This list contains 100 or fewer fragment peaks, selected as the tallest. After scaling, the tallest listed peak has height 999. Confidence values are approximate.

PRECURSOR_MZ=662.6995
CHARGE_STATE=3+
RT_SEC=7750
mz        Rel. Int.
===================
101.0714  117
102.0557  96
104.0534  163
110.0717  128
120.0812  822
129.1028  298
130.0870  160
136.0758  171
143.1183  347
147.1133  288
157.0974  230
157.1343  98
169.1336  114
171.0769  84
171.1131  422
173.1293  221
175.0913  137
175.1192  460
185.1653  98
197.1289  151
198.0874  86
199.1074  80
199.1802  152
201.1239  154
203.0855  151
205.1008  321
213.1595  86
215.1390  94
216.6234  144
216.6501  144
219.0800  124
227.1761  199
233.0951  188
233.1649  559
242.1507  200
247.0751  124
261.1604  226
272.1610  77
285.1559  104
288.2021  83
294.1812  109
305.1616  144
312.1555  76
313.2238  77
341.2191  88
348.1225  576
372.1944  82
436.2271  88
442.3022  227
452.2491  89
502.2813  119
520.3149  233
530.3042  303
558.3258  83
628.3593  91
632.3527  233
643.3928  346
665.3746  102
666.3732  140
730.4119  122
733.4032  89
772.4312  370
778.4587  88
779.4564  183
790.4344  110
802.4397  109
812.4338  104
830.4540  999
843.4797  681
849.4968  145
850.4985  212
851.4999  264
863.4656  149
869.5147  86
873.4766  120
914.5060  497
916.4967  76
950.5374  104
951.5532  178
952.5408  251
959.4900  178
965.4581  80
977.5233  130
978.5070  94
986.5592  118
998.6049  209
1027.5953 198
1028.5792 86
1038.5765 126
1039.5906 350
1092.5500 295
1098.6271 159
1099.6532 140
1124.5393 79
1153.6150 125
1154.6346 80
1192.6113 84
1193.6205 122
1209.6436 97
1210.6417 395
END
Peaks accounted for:
120.0812 → imm. F
233.1649 → a2
914.5060 → y8
175.1192 → y1
772.4312 → y6
643.3928 → y5
530.3042 → y4
261.1604 → b2
1027.5953 → y9
959.4900 → b8
1098.6271 → y10
863.4656 → y15++
101.0714 → imm. Q
790.4344 → y14-NH3++
102.0557 → imm. E
288.2021 → y2
372.1944 → b3-H2O
313.2238 → KAL internal
Suggested sequence: FLEQQNKALAAELNQLR
Assignment confidence: 99%
Molecular formula: C87H144N26O27
Mass error: +3.6 ppm
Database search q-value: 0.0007
Observed mass: 1985.077 Da
Order not shown by the fragments: F1-L2, E3-K7, N14-Q15
Likely interfering peptide: TMDFPTPAAAFR [z=2] - b2 233.0951, b3 348.1225, y6 632.3527, y7 733.4032, y8 830.4540, y9 977.5233, y10 1092.5500

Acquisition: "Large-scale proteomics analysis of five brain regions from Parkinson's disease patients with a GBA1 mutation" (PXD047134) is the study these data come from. The sample was taken from Homo sapiens. Non-targeted proteomics of post-mortem brain tissue from Parkinson's disease patients with a GBA1 mutation, idiopathic Parkinson's disease patients and matched controls. The study asks how protein levels and pathways differ between these groups across five brain regions. Conditions of this sample: material: brain tissue; clinical group: idiopathic Parkinson's disease. The digestion used trypsin. MS instrument: Q Exactive HF | fragmentation: HCD.